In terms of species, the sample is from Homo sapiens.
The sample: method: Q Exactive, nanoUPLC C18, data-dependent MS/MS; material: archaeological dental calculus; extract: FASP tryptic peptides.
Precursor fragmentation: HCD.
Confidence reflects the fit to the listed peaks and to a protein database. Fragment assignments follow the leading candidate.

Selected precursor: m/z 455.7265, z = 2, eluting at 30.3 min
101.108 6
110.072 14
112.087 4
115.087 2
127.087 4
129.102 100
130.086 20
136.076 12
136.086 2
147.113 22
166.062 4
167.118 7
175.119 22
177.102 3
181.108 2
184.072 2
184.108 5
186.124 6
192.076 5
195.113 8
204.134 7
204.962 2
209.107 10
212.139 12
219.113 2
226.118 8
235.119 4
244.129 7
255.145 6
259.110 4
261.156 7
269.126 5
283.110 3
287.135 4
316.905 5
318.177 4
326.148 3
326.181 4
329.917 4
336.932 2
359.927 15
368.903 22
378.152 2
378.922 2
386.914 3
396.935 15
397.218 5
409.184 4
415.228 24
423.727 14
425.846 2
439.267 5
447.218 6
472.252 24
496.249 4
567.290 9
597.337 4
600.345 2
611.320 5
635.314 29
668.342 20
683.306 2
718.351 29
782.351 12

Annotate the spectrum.
- 147.113: y1 +K
- 204.134: y2 +G
- 261.156: y3 +G
- 318.177: y4 +G
- 415.228: y5 +P
- 472.252: y6 +G
- 635.314: y7 +Y
- 782.351: y8 +M[+15.9949]
- 129.102: y1-H2O
- 130.086: y1-NH3
- 186.124: y2-H2O
- 244.129: y3-NH3
- 718.351: y8-CH4SO
- 212.139: b2-CH4SO
- 259.110: b2-NH3
- 101.108: a1
- 423.727: prec-CH4SO++
- 447.218: prec-NH3++
- 269.126: int. GPGG
- 136.076: imm(Y)

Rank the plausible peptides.
KM[+15.9949]YGPGGGK (prob. 99%)

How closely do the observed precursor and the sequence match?
Theoretical m/z 455.7262; mass error +0.7 ppm.

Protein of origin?
Pancreatic adenocarcinoma up-regulated factor (ZG16B, Q96DA0), residues 18 to 26.

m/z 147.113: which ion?
That's y1 at m/z 147.113, in other words the last residue (K), charge 1+.

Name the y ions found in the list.
y1, y2, y3, y4, y5, y6, y7 and y8.